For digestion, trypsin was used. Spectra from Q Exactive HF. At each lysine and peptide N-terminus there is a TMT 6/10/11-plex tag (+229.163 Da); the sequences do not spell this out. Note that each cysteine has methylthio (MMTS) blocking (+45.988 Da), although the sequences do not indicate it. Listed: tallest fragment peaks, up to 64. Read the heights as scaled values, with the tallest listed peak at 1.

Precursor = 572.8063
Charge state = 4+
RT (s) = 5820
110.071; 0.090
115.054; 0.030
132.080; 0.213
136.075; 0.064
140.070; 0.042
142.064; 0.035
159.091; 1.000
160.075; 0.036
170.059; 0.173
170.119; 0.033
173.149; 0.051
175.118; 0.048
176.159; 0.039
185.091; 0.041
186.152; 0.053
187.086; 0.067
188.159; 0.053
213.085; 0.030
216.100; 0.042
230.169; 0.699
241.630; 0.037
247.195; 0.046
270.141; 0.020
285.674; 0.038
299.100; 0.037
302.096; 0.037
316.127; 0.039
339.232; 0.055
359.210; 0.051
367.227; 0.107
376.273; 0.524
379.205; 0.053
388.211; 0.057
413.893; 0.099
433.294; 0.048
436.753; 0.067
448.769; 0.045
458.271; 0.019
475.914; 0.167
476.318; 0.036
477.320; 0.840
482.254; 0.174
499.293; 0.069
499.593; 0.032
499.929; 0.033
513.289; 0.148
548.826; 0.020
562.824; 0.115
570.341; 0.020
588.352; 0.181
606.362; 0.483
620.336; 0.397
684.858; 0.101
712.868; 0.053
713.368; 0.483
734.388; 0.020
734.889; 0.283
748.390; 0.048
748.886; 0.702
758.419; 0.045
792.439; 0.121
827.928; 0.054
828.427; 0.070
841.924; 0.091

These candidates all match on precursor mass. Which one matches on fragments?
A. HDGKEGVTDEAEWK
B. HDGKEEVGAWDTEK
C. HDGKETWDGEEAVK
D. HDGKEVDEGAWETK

Option D, HDGKEVDEGAWETK. Matched fragment ions of the b and y series: 7 for A, 9 for B, 7 for C and 19 for D.

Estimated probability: 0.99
Explained peaks:
110.071  immonium H
159.091  immonium W
230.169  tag ion
241.630  b2^2
270.141  b3^2
302.096  internal DEG
316.127  internal WE
339.232  a1
367.227  b1
376.273  y1
388.211  y4-NH3^2
413.893  b7^3
448.769  b4^2
475.914  b9^3
477.320  y2
482.254  b2
499.593  b10^3
499.929  b10^3 M+1
513.289  b5^2
562.824  b6^2
588.352  y3-H2O
606.362  y3
620.336  b7^2
684.858  b8^2
713.368  b9^2
748.886  b10^2
792.439  y4
841.924  b11^2